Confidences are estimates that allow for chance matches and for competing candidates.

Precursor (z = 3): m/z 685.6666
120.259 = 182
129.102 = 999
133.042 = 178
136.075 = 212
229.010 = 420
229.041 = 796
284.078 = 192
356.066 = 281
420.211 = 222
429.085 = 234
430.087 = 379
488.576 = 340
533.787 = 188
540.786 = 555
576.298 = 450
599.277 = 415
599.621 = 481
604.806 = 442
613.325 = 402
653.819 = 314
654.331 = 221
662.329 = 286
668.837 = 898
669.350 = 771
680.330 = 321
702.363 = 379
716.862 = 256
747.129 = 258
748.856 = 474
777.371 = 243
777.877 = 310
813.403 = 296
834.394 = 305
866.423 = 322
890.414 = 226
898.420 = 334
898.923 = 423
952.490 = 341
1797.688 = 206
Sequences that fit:
  M[+15.9949]RE[+57.0215]IVHIQAGQC[+57.0215]GNQIGA [35%]
  [+57.0215]-M[+15.9949]REIVHIQAGQC[+57.0215]GNQIGA [15%]
  [+57.0215]-M[+15.9949]REIVHLQAGQC[+57.0215]GNQIGA [15%]
Measured neutral mass: 2053.978 Da
Fragment matches under the best match:
m/z 133.042: imm. C(cam)
m/z 420.211: b6 2+
m/z 540.786: b8 2+
m/z 576.298: b9 2+
m/z 604.806: b10 2+
m/z 668.837: b11 2+
m/z 702.363: b5
m/z 748.856: b12 2+
m/z 777.371: b13 2+
m/z 777.877: b13 2+ iso1
m/z 834.394: b14 2+
m/z 898.420: b15 2+
m/z 898.923: b15 2+ iso1
m/z 952.490: b7

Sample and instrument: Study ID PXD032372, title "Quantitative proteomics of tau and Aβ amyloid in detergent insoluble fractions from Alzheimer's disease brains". Taxonomy: Homo sapiens. Sample details: material: frontal cortex; clinical group: Alzheimer's disease. The protease here was Lys-N. Instrument: Orbitrap Eclipse; fragmentation: HCD.